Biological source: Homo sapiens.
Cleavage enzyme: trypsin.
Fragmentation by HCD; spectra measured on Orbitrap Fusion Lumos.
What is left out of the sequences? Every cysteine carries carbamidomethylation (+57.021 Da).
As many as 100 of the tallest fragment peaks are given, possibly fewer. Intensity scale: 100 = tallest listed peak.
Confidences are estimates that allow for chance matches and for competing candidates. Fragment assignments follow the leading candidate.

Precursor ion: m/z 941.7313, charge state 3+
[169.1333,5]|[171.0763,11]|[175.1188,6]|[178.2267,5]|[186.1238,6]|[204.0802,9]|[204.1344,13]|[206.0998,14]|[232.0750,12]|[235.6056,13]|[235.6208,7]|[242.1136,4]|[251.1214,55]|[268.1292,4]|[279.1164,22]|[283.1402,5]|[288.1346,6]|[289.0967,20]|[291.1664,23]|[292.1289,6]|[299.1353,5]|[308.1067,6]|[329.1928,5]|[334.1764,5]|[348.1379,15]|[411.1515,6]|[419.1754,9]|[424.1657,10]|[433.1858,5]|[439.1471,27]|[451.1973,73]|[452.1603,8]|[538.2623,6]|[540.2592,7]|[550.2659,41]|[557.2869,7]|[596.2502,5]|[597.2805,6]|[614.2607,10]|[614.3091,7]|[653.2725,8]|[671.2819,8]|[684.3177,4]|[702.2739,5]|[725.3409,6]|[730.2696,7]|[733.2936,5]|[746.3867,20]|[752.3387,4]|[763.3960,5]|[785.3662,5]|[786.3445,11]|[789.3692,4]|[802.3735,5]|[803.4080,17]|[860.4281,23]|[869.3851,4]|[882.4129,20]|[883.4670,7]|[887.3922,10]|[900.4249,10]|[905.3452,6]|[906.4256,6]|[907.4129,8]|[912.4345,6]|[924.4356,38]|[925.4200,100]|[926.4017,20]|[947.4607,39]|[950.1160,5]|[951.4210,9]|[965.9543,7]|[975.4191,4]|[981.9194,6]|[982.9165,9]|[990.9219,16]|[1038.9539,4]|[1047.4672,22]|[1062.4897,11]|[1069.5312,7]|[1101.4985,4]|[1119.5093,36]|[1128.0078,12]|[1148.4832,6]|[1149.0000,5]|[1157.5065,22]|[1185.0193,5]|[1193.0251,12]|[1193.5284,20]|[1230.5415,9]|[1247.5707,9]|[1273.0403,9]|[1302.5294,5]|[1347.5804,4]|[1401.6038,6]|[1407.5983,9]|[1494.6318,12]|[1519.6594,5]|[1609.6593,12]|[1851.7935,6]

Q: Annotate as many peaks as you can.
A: 204.1344 y(2); 291.1664 y(3); 451.1973 y(4); 550.2659 y(5); 746.3867 y(7); 803.4080 y(8); 860.4281 y(9); 947.4607 y(10); 1062.4897 y(11); 1119.5093 y(12); 1247.5707 y(13); 1407.5983 y(14); 1494.6318 y(15); 1609.6593 y(16); 869.3851 y(17) 2+; 1851.7935 y(19); 926.4017 y(19) 2+; 990.9219 y(20) 2+; 1047.4672 y(21) 2+; 1157.5065 y(23) 2+; 1193.0251 y(24) 2+; 1273.0403 y(25) 2+; 279.1164 b(2); 439.1471 b(3); 730.2696 b(6); 186.1238 y(2)-H2O; 433.1858 y(4)-H2O; 1101.4985 y(12)-H2O; 1230.5415 y(13)-NH3; 981.9194 y(20)-H2O 2+; 1038.9539 y(21)-NH3 2+; 1149.0000 y(23)-NH3 2+; 251.1214 a(2); 411.1515 a(3); 702.2739 a(6); 204.0802 int(CA-CO); 232.0750 int(CA); 289.0967 int(CQ); 292.1289 int(AGY); 299.1353 int(SGGP); 308.1067 int(FC); 334.1764 int(GYL); 452.1603 int(CAGY); 1193.5284 y(24) 2+ iso1

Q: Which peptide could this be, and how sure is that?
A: MFCAGYLEGGKDSCQGDSGGPVVCSGK
Reliability: very high
Other candidates: none

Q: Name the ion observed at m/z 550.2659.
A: m/z 550.2659 is due to y(5), that is, the last 5 residues (VCSGK), charge 1+.

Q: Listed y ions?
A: y2, y3, y4, y5, y7, y8, y9, y10, y11, y12, y13, y14, y15, y16, y17, y19, y20, y21, y23, y24 and y25.